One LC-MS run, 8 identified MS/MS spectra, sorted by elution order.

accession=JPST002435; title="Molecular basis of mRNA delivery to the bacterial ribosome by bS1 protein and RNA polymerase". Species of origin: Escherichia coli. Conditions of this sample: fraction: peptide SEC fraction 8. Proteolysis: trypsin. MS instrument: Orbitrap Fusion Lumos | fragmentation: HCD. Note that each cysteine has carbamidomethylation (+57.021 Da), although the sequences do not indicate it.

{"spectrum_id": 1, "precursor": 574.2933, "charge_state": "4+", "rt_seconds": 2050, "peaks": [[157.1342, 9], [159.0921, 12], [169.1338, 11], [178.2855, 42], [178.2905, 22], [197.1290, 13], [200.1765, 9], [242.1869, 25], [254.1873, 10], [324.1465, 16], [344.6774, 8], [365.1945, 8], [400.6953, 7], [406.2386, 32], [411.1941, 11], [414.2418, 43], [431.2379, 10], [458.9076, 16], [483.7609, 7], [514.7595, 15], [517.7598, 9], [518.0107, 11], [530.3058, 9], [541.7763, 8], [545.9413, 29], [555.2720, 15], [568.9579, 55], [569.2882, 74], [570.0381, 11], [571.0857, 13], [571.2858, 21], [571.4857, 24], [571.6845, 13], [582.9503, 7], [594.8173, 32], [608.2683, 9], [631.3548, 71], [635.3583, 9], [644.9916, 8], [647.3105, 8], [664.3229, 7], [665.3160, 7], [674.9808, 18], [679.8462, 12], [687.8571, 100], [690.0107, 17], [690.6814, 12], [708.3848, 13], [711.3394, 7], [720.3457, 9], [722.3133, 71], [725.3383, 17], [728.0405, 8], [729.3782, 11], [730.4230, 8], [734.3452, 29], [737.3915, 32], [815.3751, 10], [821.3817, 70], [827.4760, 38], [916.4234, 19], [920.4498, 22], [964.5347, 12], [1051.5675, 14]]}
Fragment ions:
| m/z | ion |
|---|---|
| 431.2379 | y_3 +QQR |
| 530.3058 | y_4 +V |
| 631.3548 | y_5 +T |
| 730.4230 | y_6 +V |
| 827.4760 | y_7 +P |
| 414.2418 | y_7++ |
| 964.5347 | y_8 +H |
| 1051.5675 | y_9 +S |
| 594.8173 | y_10++ +H |
| 687.8571 | y_11++ +W |
| 458.9076 | y_11+++ |
| 737.3915 | y_12++ +V |
| 690.0107 | y_17+++ |
| 517.7598 | y_17++++ |
| 608.2683 | b_5 |
| 722.3133 | b_6 +N |
| 821.3817 | b_7 +V |
| 411.1941 | b_7++ |
| 920.4498 | b_8 +V |
| 734.3452 | b_12++ |
| 555.2720 | b_14+++ +PV |
| 725.3383 | b_12-H2O++ |
| 570.0381 | p-NH3++++ |
| 169.1338 | internal PV-CO |
| 197.1290 | internal PV |
| 324.1465 | internal WH |
| 159.0921 | imm W |
| 518.0107 | y_17++++ iso1 |
What it could be:
* (ac)-ALHDENVVWHSHPVTVQQR (almost certain)
Chemical formula: C101H152N32O30
Protein's organism: Escherichia coli

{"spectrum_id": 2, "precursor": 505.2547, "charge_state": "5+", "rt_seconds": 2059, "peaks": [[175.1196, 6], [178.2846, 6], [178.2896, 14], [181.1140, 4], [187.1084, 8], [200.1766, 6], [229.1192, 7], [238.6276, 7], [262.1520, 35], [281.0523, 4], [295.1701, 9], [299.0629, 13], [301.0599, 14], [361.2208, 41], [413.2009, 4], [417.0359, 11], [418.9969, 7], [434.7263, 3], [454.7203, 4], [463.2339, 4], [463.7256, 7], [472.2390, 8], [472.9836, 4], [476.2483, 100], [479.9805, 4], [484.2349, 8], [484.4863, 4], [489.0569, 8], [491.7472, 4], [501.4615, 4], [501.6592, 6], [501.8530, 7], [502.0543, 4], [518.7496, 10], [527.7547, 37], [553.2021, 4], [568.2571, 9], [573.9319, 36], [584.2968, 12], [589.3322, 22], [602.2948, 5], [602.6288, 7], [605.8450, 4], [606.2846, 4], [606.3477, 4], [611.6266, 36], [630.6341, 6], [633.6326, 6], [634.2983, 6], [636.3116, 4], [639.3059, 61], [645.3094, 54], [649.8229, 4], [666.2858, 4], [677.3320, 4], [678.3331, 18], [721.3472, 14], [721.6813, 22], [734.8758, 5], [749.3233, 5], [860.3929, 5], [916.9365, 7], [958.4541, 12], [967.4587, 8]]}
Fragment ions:
| m/z | ion |
|---|---|
| 175.1196 | y_1 +R |
| 262.1520 | y_2 +S |
| 361.2208 | y_3 +V |
| 181.1140 | y_3++ |
| 476.2483 | y_4 +D |
| 238.6276 | y_4++ |
| 589.3322 | y_5 +L |
| 295.1701 | y_5++ |
| 649.8229 | y_11++ |
| 678.3331 | y_12++ +G |
| 734.8758 | y_13++ +L |
| 413.2009 | b_7++ |
| 463.7256 | b_8++ +T |
| 527.7547 | b_9++ +Q |
| 584.2968 | b_10++ +L |
| 677.3320 | b_12++ +GE |
| 860.3929 | b_15++ +NHD |
| 573.9319 | b_15+++ |
| 916.9365 | b_16++ +I |
| 611.6266 | b_16+++ |
| 967.4587 | b_17++ +T |
| 645.3094 | b_17+++ |
| 721.3472 | b_19+++ +LD |
| 454.7203 | b_8-H2O++ |
| 518.7496 | b_9-H2O++ |
| 958.4541 | b_17-H2O++ |
| 501.8530 | p-NH3^5 |
| 187.1084 | internal VS |
| 229.1192 | internal DI |
| 502.0543 | p-NH3^5 iso1 |
| 721.6813 | b_19+++ iso1 |
What it could be:
* KLEEHGMTQLGENHDITLDVSR (almost certain)
Chemical formula: C105H172N32O38S
Protein's organism: Escherichia coli

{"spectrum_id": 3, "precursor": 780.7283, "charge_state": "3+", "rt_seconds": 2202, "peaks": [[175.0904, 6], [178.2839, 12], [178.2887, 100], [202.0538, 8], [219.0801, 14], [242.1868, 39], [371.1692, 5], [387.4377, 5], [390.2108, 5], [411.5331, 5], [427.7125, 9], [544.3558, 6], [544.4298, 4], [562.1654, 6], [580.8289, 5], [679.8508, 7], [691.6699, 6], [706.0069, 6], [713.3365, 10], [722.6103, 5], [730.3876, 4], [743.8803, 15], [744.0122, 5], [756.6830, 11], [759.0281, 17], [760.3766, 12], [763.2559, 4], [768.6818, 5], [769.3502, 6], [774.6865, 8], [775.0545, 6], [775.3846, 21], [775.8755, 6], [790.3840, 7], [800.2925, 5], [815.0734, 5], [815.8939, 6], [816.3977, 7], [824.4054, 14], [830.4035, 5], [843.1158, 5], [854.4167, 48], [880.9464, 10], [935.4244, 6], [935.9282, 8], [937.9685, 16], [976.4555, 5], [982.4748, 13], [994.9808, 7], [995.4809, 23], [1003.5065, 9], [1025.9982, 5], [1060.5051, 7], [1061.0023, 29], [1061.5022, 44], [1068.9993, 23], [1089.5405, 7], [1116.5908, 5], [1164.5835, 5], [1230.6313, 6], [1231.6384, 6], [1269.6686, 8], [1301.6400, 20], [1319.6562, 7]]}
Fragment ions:
| m/z | ion |
|---|---|
| 390.2108 | y_3 +NTR |
| 854.4167 | y_7 |
| 427.7125 | y_7++ |
| 982.4748 | y_8 +Q |
| 1003.5065 | b_11 |
| 1116.5908 | b_12 +L |
| 1230.6313 | b_13 +N |
| 679.8508 | b_14++ +Q |
| 743.8803 | b_15++ +Q |
| 1319.6562 | y_11-H2O |
| 775.0545 | p-NH3+++ |
| 371.1692 | internal NQQ |
| 1231.6384 | b_13 iso1 |
What it could be:
* GKGTVSTESGVLNQQPYGFNTR (highly likely)
Chemical formula: C100H158N30O35
Protein's organism: Escherichia coli

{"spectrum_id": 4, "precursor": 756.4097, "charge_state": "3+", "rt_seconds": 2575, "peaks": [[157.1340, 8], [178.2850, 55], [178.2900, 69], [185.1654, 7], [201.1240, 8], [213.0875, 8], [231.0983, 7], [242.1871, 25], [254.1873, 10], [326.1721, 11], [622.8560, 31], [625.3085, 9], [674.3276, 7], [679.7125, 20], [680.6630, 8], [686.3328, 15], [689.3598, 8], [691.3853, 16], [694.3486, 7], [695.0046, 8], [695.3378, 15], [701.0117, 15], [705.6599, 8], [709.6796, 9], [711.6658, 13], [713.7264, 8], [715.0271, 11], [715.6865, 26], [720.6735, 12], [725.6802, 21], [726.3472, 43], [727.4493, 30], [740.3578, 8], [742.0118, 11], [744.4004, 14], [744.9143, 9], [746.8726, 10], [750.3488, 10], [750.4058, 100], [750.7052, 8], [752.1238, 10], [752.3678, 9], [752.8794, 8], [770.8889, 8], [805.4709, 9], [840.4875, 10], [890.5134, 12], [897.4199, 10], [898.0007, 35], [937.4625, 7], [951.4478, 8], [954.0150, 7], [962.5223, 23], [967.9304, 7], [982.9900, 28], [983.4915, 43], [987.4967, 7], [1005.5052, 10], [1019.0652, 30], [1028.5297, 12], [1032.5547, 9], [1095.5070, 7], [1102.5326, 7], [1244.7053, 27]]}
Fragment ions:
| m/z | ion |
|---|---|
| 727.4493 | y_6 |
| 890.5134 | y_7 +Y |
| 1244.7053 | y_10 +PEK |
| 622.8560 | y_10++ |
| 691.3853 | y_11++ +H |
| 840.4875 | y_14++ +AVK |
| 898.0007 | y_15++ +D |
| 962.5223 | y_16++ +E |
| 1019.0652 | y_17++ +L |
| 679.7125 | y_17+++ |
| 231.0983 | b_2 +ET |
| 625.3085 | b_11++ |
| 689.3598 | b_12++ +K |
| 770.8889 | b_13++ +Y |
| 954.0150 | y_16-NH3++ |
| 213.0875 | b_2-H2O |
| 326.1721 | b_3-H2O |
| 1005.5052 | b_9-H2O |
| 750.4058 | p-H2O+++ |
What it could be:
* ETLEDAVKHPEKYPQLTIR (almost certain)
Chemical formula: C101H163N27O32
Protein's organism: Escherichia coli

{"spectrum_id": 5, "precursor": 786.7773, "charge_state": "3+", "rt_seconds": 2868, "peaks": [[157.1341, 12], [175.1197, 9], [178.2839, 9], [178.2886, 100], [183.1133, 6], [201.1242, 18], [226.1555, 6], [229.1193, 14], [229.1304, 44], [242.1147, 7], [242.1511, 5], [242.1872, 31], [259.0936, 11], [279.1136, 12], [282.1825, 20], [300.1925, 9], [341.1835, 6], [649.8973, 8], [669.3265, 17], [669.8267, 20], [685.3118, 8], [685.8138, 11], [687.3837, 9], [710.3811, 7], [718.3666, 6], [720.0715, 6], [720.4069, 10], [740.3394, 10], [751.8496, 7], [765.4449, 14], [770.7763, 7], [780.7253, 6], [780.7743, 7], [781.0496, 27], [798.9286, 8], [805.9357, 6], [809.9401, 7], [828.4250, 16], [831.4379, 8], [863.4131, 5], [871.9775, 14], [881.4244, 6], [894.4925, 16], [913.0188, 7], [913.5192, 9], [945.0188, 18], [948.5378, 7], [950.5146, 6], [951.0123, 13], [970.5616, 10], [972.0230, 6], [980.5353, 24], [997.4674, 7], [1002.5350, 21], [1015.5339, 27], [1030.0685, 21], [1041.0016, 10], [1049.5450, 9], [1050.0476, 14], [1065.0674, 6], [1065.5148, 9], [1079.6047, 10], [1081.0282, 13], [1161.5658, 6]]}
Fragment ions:
| m/z | ion |
|---|---|
| 649.8973 | y_11++ |
| 894.4925 | y_16++ |
| 945.0188 | y_17++ +T |
| 980.5353 | y_18++ +A |
| 1030.0685 | y_19++ +V |
| 1079.6047 | y_20++ +V |
| 720.0715 | y_20+++ |
| 201.1242 | b_2 +VT |
| 300.1925 | b_3 +V |
| 913.0188 | y_17-CH4SO++ |
| 948.5378 | y_18-CH4SO++ |
| 972.0230 | y_18-NH3++ |
| 183.1133 | b_2-H2O |
| 282.1825 | b_3-H2O |
| 765.4449 | p-CH4SO+++ |
| 780.7743 | p-H2O+++ |
| 720.4069 | y_20+++ iso1 |
| 913.5192 | y_17-CH4SO++ iso1 |
What it could be:
* VTVVATGIGM(ox)DKRPEITLVTNK (highly likely)
Chemical formula: C102H180N28O33S
Protein's organism: Escherichia coli

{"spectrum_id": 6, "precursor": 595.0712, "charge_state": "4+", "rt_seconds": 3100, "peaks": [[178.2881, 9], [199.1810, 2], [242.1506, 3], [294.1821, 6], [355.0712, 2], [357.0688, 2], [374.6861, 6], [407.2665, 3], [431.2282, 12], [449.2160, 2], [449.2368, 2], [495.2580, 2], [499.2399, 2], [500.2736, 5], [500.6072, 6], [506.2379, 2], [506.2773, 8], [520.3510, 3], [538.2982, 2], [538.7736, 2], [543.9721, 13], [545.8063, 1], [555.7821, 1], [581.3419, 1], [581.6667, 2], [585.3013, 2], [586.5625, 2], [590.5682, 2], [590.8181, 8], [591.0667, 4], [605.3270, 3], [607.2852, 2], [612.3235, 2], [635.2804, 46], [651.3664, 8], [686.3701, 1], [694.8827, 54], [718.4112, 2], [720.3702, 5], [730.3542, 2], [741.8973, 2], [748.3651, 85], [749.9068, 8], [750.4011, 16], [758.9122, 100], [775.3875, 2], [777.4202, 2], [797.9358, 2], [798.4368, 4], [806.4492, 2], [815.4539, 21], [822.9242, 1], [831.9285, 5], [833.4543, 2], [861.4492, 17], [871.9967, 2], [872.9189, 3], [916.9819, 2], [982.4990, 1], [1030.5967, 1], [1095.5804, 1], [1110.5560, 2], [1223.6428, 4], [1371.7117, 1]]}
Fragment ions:
| m/z | ion |
|---|---|
| 294.1821 | y_2 +FK |
| 407.2665 | y_3 +L |
| 520.3510 | y_4 +L |
| 1030.5967 | y_9 |
| 651.3664 | y_11++ +DR |
| 694.8827 | y_12++ +S |
| 758.9122 | y_13++ +Q |
| 506.2773 | y_13+++ |
| 815.4539 | y_14++ +I |
| 543.9721 | y_14+++ |
| 871.9967 | y_15++ +I |
| 581.6667 | y_15+++ |
| 449.2160 | b_3 +RYE |
| 506.2379 | b_4 +G |
| 635.2804 | b_5 +E |
| 748.3651 | b_6 +I |
| 374.6861 | b_6++ |
| 861.4492 | b_7 +I |
| 431.2282 | b_7++ |
| 495.2580 | b_8++ +Q |
| 538.7736 | b_9++ +S |
| 872.9189 | b_15++ |
| 686.3701 | y_12-NH3++ |
| 749.9068 | y_13-H2O++ |
| 750.4011 | y_13-NH3++ |
| 806.4492 | y_14-H2O++ |
| 730.3542 | b_6-H2O |
| 607.2852 | a_5 |
| 720.3702 | a_6 |
| 833.4543 | a_7 |
| 590.5682 | p-H2O++++ |
| 590.8181 | p-NH3++++ |
| 242.1506 | internal IQ |
| 591.0667 | p-NH3++++ iso1 |
What it could be:
* RYEGEIIQSDRPGENILLFK (almost certain)
Chemical formula: C106H169N29O33
Protein's organism: Escherichia coli
Another precursor seems to contribute: RLEEGLEDGLAHQTLLGVTGSGK, charge 4, m/z 595.82; its peaks: y_5 449.2368, b_5 585.3013, y_7 605.3270, y_8 718.4112

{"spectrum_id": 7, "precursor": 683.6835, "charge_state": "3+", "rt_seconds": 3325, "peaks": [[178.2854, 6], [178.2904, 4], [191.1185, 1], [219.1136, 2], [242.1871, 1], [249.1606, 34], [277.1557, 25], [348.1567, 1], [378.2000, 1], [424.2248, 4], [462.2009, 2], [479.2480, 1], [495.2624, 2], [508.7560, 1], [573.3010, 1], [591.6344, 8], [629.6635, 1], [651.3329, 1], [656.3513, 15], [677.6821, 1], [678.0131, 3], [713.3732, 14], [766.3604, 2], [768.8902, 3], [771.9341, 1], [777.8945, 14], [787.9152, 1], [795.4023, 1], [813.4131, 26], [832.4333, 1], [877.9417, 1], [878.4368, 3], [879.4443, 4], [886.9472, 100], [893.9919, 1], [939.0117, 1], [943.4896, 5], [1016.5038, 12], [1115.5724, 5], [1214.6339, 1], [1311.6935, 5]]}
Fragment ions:
| m/z | ion |
|---|---|
| 378.2000 | y_4 |
| 479.2480 | y_5 +T |
| 651.3329 | y_7 +TA |
| 766.3604 | y_8 +D |
| 879.4443 | y_9 +L |
| 1016.5038 | y_10 +H |
| 508.7560 | y_10++ |
| 1115.5724 | y_11 +V |
| 1214.6339 | y_12 +V |
| 1311.6935 | y_13 +P |
| 656.3513 | y_13++ |
| 713.3732 | y_14++ +N |
| 777.8945 | y_15++ +E |
| 813.4131 | y_16++ +A |
| 886.9472 | y_17++ +F |
| 591.6344 | y_17+++ |
| 943.4896 | y_18++ +L |
| 277.1557 | b_2 +YL |
| 424.2248 | b_3 +F |
| 495.2624 | b_4 +A |
| 768.8902 | y_15-H2O++ |
| 877.9417 | y_17-H2O++ |
| 878.4368 | y_17-NH3++ |
| 249.1606 | a_2 |
| 677.6821 | p-H2O+++ |
| 678.0131 | p-NH3+++ |
| 191.1185 | internal FA-CO |
| 219.1136 | internal FA |
| 348.1567 | internal FAE |
| 462.2009 | internal FAEN |
What it could be:
* YLFAENPVVHLDTATSGSK (almost certain)
Chemical formula: C92H141N23O30
Protein's organism: Escherichia coli

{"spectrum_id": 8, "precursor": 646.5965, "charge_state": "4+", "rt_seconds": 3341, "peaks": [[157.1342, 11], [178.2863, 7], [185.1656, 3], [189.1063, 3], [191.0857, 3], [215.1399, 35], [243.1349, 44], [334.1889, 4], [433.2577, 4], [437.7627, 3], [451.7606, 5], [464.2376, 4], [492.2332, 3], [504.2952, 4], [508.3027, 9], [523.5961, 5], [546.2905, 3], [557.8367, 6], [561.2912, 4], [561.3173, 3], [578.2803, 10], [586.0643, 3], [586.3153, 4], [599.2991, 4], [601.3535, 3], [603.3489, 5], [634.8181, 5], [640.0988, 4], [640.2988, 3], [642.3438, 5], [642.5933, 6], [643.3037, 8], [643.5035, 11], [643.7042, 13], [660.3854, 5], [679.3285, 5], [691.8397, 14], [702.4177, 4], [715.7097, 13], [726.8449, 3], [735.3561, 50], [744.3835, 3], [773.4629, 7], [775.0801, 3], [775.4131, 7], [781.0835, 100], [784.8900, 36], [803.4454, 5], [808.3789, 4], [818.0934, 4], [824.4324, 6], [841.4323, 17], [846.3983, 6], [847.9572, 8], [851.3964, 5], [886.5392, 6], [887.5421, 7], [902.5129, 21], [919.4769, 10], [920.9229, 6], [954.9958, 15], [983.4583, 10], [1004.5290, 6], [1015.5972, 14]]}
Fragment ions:
| m/z | ion |
|---|---|
| 546.2905 | y_4 |
| 846.3983 | y_7 +NAD |
| 983.4583 | y_8 +H |
| 492.2332 | y_8++ |
| 599.2991 | y_10++ +TL |
| 634.8181 | y_11++ +A |
| 691.8397 | y_12++ +N |
| 735.3561 | y_13++ +S |
| 784.8900 | y_14++ +V |
| 523.5961 | y_14+++ |
| 841.4323 | y_15++ +L |
| 561.2912 | y_15+++ |
| 919.4769 | y_17++ +GV |
| 954.9958 | y_18++ +A |
| 1004.5290 | y_19++ +V |
| 715.7097 | y_20+++ +H |
| 781.0835 | y_22+++ +PV |
| 586.0643 | y_22++++ |
| 243.1349 | b_2 +LE |
| 803.4454 | b_8 |
| 902.5129 | b_9 +V |
| 451.7606 | b_9++ |
| 1015.5972 | b_10 +L |
| 508.3027 | b_10++ |
| 557.8367 | b_11++ +V |
| 601.3535 | b_12++ +S |
| 643.3037 | y_5-H2O |
| 726.8449 | y_13-NH3++ |
| 215.1399 | a_2 |
| 642.3438 | p-NH3++++ |
| 334.1889 | internal PVH |
| 433.2577 | internal PVHV |
| 504.2952 | internal PVHVA |
| 561.3173 | internal PVHVAG |
| 586.3153 | y_22++++ iso1 |
| 642.5933 | p-NH3++++ iso1 |
What it could be:
* LEPVHVAGVLVSNATLHNADEIER (almost certain)
Chemical formula: C112H183N33O37
Protein's organism: Escherichia coli